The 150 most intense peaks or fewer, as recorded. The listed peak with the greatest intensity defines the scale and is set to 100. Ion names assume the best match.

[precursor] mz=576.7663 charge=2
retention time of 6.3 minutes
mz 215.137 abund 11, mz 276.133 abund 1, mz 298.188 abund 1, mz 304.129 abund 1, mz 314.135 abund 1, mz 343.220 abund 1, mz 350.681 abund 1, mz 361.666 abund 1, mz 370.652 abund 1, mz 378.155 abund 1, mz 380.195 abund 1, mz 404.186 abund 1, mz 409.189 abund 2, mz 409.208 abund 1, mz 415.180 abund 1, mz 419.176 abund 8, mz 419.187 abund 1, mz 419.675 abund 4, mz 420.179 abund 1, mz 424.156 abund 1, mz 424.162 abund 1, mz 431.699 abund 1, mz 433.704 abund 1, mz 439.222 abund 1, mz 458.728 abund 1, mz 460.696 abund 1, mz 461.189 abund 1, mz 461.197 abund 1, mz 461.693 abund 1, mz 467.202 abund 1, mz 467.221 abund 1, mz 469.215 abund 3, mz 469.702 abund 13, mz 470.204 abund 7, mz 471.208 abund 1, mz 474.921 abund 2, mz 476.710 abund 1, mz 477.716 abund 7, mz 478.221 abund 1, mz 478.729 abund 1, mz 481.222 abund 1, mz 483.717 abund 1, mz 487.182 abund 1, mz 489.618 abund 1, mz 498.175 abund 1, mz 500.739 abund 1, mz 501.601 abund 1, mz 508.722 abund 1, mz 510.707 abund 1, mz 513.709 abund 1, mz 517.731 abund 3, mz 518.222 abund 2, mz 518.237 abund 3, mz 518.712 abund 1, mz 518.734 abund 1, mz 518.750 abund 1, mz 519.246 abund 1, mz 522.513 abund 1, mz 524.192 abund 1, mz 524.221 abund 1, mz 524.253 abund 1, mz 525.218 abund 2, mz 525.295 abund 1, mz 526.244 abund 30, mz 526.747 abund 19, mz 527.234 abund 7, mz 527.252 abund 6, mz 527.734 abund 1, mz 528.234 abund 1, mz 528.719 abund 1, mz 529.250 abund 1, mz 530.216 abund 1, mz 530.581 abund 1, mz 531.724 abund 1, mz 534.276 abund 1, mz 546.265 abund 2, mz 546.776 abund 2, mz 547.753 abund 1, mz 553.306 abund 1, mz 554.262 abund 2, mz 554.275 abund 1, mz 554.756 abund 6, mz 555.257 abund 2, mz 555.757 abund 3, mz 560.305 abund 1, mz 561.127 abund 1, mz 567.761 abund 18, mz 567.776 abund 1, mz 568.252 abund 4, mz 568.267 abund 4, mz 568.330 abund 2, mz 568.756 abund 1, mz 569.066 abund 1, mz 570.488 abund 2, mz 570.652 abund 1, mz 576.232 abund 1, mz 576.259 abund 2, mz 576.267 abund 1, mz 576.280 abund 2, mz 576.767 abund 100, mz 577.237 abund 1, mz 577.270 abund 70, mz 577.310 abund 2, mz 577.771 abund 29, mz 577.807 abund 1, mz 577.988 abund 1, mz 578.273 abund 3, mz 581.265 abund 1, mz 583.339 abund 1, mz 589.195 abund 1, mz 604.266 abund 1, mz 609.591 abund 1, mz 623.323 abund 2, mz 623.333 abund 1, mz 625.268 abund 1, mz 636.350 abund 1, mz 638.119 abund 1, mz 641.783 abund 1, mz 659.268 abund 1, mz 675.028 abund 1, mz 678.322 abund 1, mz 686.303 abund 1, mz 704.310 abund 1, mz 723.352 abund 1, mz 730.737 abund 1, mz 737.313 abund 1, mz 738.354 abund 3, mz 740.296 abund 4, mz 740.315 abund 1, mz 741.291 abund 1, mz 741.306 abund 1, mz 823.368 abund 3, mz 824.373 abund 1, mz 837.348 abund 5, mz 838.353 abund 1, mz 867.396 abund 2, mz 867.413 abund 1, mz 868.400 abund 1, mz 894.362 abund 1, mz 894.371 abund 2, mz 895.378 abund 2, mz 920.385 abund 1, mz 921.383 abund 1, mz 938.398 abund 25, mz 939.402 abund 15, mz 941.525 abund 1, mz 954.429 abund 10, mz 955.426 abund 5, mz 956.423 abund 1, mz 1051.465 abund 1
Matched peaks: y2 +PV = 215.137 | y4 +HD = 467.221 | y5 +R = 623.323 | y6 +D = 738.354 | y7 +E = 867.396 | y8 +S = 954.429 | y8++ = 477.716 | y9 +P = 1051.465 | y9++ = 526.244 | b4 = 415.180 | b5 +D = 530.216 | b6 +R = 686.303 | b7 +H = 823.368 | b8 +D = 938.398 | b8++ = 469.702 | b9++ +P = 518.222 | y9-NH3++ = 517.731 | b8-H2O = 920.385 | b8-NH3 = 921.383 | b8-H2O++ = 460.696 | b8-NH3++ = 461.189 | prec-H2O++ = 567.761 | prec-NH3++ = 568.252 | prec++ = 576.767 | internal PSE = 314.135 | internal DRHD = 524.221 | b8-H2O++ 13C = 461.197 | b8++ 13C = 470.204 | y8++ 13C = 478.221 | y9-NH3++ 13C = 518.237 | y9-NH3++ 13C2 = 518.734 | y9++ 13C = 526.747 | y9++ 13C2 = 527.252 | prec-H2O++ 13C = 568.267 | prec-NH3++ 13C = 568.756 | prec++ 13C = 577.270 | prec++ 13C2 = 577.771 | prec++ 13C3 = 578.273 | b7 13C = 824.373 | y7 13C = 868.400 | b8 13C = 939.402 | y8 13C = 955.426 | y8 13C2 = 956.423
Peptide matches:
1. TPSEDRHDPV (firm, 99%)
Modified residues: none; Chemical formula: C47H73N15O19; Monoisotopic mass: 1151.5207 Da; Intensity explained: 73%; Order not fixed by the main ion series: none

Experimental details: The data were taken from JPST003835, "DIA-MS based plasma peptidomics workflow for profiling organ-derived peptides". The biological material was derived from Mus musculus. Recorded for this sample: material: pancreas; extract: endogenous peptide extract. Note that the peptides were measured with no protease digestion. Instrument of acquisition: timsTOF HT.